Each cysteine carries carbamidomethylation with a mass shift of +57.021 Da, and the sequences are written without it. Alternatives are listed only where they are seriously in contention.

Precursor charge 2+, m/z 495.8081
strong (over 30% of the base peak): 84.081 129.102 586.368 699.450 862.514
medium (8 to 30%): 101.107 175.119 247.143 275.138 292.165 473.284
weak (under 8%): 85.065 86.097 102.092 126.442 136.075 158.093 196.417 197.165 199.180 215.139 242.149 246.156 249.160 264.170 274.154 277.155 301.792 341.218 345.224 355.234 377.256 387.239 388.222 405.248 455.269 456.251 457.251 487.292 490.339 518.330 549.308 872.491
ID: KYIIQVAR (confidence 0.99)
Molecular formula: C46H79N13O11; Cleavages seen: 7 of 7; Organism: Sordaria macrospora; Measured neutral mass: 989.602 Da; Order taken from the database: none
What each peak is:
84.081 → Imm-K-NH3
86.097 → Imm-L/I
101.107 → a1
136.075 → Imm-Y
158.093 → y1-NH3
175.119 → y1
242.149 → internal IQ
246.156 → y2
249.160 → internal YI-CO
264.170 → a2
274.154 → b2-H2O
275.138 → b2-NH3
277.155 → internal YI
292.165 → b2
341.218 → internal IQV
345.224 → y3
355.234 → internal IIQ
377.256 → a3
387.239 → b3-H2O
388.222 → b3-NH3
405.248 → b3
455.269 → y4-H2O
456.251 → y4-NH3
473.284 → y4
487.292 → p-NH3++
490.339 → a4
518.330 → b4
586.368 → y5
699.450 → y6
862.514 → y7

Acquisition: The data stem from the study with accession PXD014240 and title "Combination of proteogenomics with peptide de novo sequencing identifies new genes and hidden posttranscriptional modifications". Taxonomy: Sordaria macrospora. Experimental condition: strain: R19027 (wild type); genotype: wild type; genome: PRJNA391581; material: mycelium; time: 7 days; medium: BMM liquid medium; method: trypsin digestion, pH 8. Proteins were cut into peptides with trypsin.